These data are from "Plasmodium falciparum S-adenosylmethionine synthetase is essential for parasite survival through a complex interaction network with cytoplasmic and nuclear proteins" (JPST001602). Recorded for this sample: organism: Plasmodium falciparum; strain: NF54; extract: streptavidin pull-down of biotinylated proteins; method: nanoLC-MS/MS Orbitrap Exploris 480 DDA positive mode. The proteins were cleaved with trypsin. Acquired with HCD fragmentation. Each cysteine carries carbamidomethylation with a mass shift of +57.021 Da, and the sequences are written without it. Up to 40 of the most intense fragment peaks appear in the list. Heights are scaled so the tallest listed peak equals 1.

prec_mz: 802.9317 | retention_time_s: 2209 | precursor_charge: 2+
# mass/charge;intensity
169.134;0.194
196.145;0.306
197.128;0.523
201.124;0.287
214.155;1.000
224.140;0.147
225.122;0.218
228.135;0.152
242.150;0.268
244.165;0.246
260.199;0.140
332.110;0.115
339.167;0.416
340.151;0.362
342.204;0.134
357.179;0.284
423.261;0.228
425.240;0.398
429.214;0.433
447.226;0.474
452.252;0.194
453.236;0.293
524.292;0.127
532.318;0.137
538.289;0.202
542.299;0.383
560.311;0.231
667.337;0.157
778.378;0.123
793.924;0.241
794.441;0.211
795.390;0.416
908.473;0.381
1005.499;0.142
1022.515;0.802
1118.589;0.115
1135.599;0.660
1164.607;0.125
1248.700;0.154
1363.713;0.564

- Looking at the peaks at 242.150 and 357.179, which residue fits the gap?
  Observed difference: 115.029. Matching residue: aspartate (D). Residue mass: 115.027.

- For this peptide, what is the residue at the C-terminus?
  Residue: lysine (K).

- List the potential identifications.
  1) QIDILNIQEDYIK: 99%

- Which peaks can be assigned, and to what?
  214.155 a2, 224.140 b2-H2O, 225.122 b2-NH3, 228.135 int. LN, 242.150 b2, 260.199 y2, 339.167 b3-H2O, 340.151 b3-NH3, 342.204 int. IDI, 357.179 b3, 423.261 y3, 452.252 b4-H2O, 453.236 b4-NH3, 538.289 y4, 667.337 y5, 793.924 precursor-H2O²⁺, 795.390 y6, 908.473 y7, 1005.499 y8-NH3, 1022.515 y8, 1118.589 y9-NH3, 1135.599 y9, 1248.700 y10, 1363.713 y11

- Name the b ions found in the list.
  b2 and b3.

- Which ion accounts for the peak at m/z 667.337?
  m/z: 667.337 | Ion: y5 | Description: the last 5 residues (EDYIK), charge 1+

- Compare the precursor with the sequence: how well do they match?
  Since the calculated m/z is 802.9301, the error works out to +1.9 ppm.